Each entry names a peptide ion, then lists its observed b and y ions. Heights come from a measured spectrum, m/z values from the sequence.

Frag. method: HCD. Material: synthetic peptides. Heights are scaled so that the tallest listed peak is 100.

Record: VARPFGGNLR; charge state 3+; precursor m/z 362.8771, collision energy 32
760.4100|39 = y7
663.3573|7 = y6
516.2889|20 = y5
494.2778|100 = y9++
459.2674|15 = y4
458.7592|13 = y8++
402.2459|3 = y3
380.7086|12 = y7++
327.2139|4 = b3
288.2030|4 = y2
175.1190|22 = y1
171.1128|2 = b2

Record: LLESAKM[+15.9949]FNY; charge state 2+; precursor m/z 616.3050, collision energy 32
1118.5187|8 = y9
1050.5288|6 = b9
1005.4346|41 = y8
936.4859|9 = b8
876.3920|38 = y7
789.3600|15 = y6
718.3229|19 = y5
642.3821|6 = b6
590.2279|9 = y4
514.2871|6 = b5
443.2500|3 = b4
443.1925|2 = y3
395.2124|2 = b7++
356.2180|11 = b3
296.1241|14 = y2
227.1754|100 = b2
182.0812|37 = y1

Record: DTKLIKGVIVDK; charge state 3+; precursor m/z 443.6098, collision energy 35
984.6452|3 = y9
871.5612|7 = y8
855.5298|6 = b8
758.4771|24 = y7
756.4614|6 = b7
699.4399|3 = b6
630.3821|89 = y6
607.3976|8 = y11++
591.8583|4 = b11++
573.3607|13 = y5
571.3450|28 = b5
556.8737|41 = y10++
492.8262|45 = y9++
484.8106|4 = b9++
474.2922|78 = y4
458.2609|70 = b4
436.2842|16 = y8++
428.2686|9 = b8++
379.7422|30 = y7++
378.7343|7 = b7++
361.2082|76 = y3
350.2236|3 = b6++
345.1768|21 = b3
287.1840|2 = y5++
262.1397|100 = y2
237.6497|6 = y4++
217.0819|31 = b2
173.0921|10 = b3++
147.1128|68 = y1

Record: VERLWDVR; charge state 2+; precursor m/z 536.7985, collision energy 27
898.4781|3 = b7
799.4097|91 = b6
688.3777|2 = y5
575.2936|1 = y4
422.7430|3 = y6++
385.2194|2 = b3
274.1874|100 = y2
229.1183|3 = b2
175.1190|4 = y1

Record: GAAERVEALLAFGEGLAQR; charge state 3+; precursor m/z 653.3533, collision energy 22
1228.6685|4 = b12
1081.6000|37 = b11
1061.5739|5 = y10
1010.5629|22 = b10
948.4897|30 = y9
897.4789|34 = b9
892.4705|2 = b18++
877.4526|63 = y8
828.4412|3 = b17++
792.9227|7 = b16++
784.3948|10 = b8
736.3806|15 = b15++
730.3842|100 = y7
713.3577|7 = b7
707.8699|9 = b14++
673.3628|26 = y6
643.3486|13 = b13++
614.8379|23 = b12++
587.8326|2 = y11++
584.3151|2 = b6
544.3202|47 = y5
541.3036|78 = b11++
531.2905|7 = y10++
505.7851|53 = b10++
487.2987|12 = y4
474.7485|15 = y9++
449.2431|29 = b9++
439.2299|33 = y8++
392.7010|3 = b8++
374.2146|29 = y3
365.6957|2 = y7++
337.1850|1 = y6++
303.1775|12 = y2
175.1190|6 = y1

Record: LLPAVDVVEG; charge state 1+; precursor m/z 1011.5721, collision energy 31
807.4974|19 = b8
785.4039|100 = y8
708.4291|65 = b7
609.3607|40 = b6
494.3337|44 = b5
395.2653|53 = b4
324.2282|23 = b3
227.1754|33 = b2

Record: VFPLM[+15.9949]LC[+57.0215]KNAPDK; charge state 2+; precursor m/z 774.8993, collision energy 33
1302.6544|16 = y11
1205.6017|4 = y10
1190.6061|3 = b10
1092.5176|15 = y9
945.4822|22 = y8
832.3982|16 = y7
725.3651|15 = y12++
672.3675|7 = y6
651.8309|100 = y11++
603.3045|11 = y10++
546.7625|13 = y9++
544.2725|6 = y5
430.2296|8 = y4
359.1925|31 = y3
344.1969|3 = b3
262.1397|6 = y2
247.1441|14 = b2
147.1128|8 = y1

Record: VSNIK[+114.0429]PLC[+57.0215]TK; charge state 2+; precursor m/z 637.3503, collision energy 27
1174.6249|3 = y9
1087.5929|7 = y8
1026.5400|1 = b8
973.5499|11 = y7
866.5094|1 = b7
860.4658|50 = y6
656.3726|19 = b5
618.3279|100 = y5
587.8161|19 = y9++
544.3000|18 = y8++
521.2752|2 = y4
487.2786|11 = y7++
430.7366|5 = y6++
414.2347|9 = b4
408.1911|7 = y3
301.1506|17 = b3
248.1605|4 = y2
187.1077|4 = b2
147.1128|2 = y1

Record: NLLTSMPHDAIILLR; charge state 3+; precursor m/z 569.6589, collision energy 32
1265.7035|4 = y11
1178.6714|3 = y10
1047.6310|65 = y9
950.5782|13 = y8
813.5193|30 = y7
796.9633|1 = y14++
740.4213|47 = y13++
698.4923|18 = y6
683.8792|42 = y12++
633.3553|14 = y11++
627.4552|7 = y5
589.8394|12 = y10++
524.3191|100 = y9++
514.3712|9 = y4
475.7927|32 = y8++
442.2660|2 = b4
401.2871|6 = y3
341.2183|18 = b3
288.2030|3 = y2
228.1343|33 = b2
175.1190|7 = y1

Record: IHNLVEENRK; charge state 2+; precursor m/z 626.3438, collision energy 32
1001.5374|100 = y8
887.4945|24 = y7
835.4308|2 = b7
774.4105|30 = y6
675.3420|20 = y5
577.3456|6 = b5
569.8018|66 = y9++
553.2911|2 = b9++
546.2994|7 = y4
501.2724|6 = y8++
478.2773|10 = b4
417.2568|8 = y3
365.1932|26 = b3
251.1503|71 = b2
147.1128|4 = y1